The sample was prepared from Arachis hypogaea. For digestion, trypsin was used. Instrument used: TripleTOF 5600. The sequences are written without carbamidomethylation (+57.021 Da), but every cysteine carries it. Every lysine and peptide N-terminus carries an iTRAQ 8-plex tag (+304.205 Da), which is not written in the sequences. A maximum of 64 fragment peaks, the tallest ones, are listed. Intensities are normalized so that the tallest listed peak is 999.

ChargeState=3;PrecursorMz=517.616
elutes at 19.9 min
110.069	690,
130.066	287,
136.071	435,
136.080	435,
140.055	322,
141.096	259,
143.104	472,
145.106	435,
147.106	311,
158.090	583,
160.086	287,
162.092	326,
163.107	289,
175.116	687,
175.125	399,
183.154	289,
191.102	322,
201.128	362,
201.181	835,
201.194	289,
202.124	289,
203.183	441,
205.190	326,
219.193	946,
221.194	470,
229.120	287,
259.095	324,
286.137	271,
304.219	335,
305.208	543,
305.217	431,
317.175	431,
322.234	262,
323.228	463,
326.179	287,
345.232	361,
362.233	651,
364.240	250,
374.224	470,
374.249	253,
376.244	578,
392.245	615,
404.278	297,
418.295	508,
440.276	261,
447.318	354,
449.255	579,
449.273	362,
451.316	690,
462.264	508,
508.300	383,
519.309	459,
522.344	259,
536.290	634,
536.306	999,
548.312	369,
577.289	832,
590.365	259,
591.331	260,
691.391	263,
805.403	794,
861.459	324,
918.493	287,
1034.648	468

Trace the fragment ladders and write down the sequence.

The precursor has m/z 517.616 and charge 3+, which gives a neutral mass of 1549.826 Da.

y ladder, starting at 19.018 for water plus a proton, read from the C-terminus:
y1 175.116: +156.098 = R
y ion 462.264: +287.148 = a gap that could be M + R
y ion 577.289: +115.025 = D
y ion 805.403: +228.114 = a gap that could be D + L/I, or E + V
y ion 918.493: +113.090 = L/I
Taking the last y ion from MH+ leaves 632.34 = a gap of unknown composition

b ladder from the N-terminus, baseline proton = 1.007:
b1 392.245: +391.238 = S with the terminal +304.21
b2 449.273: +57.028 = G
b3 536.306: +87.033 = S
b ion 861.459: +325.153 = a gap of unknown composition

Across the two ladders, b 536.306 to the complement of y 918.493: 97.04 = P
Across the two ladders, b 861.459 to the complement of y 805.403: 115.02 = D
Across the two ladders, b 861.459 to the complement of y 577.289: 113.09 = L/I

These singly charged ions give only part of the sequence: SGSPLDLD<287.148>R. Mass does not tell L from I, so L stands for either.

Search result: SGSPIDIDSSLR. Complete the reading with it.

Gap 287.148 -> SSL (287.148)
Total: 1549.825 Da calculated, 1549.826 Da from the precursor.

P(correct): 99%
Fragment matches:
158.090 y1-NH3+
175.116 y1+
392.245 b1+
449.273 b2+
462.264 y4+
508.300 a3+
536.306 b3+
577.289 y5+
805.403 y7+
861.459 b6+
918.493 y8+